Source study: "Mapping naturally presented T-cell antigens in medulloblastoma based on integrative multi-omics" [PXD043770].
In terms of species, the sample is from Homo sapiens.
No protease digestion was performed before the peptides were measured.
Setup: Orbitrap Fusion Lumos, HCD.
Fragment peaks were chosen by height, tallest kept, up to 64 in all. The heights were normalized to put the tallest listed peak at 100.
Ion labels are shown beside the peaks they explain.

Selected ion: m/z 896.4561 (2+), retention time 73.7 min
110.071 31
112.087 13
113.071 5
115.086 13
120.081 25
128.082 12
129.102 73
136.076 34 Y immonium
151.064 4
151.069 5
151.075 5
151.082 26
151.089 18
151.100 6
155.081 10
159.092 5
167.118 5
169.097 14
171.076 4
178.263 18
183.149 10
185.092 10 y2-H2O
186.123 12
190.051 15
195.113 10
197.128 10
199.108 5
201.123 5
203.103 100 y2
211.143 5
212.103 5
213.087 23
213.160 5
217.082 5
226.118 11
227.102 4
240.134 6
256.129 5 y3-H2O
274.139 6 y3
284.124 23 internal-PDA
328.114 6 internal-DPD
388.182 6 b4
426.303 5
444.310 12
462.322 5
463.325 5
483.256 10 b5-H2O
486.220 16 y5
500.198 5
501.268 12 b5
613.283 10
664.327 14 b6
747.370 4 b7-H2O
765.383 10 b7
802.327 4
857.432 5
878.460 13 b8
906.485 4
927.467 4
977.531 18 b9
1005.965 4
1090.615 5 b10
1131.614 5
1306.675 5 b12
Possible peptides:
#1 DSGKLYTLVLTDPDAPS (99%)
Modified residues: none | Theoretical neutral mass: 1790.8938 Da | Precursor error: +2.1 ppm | Explained intensity: 38% | Taxon: Homo sapiens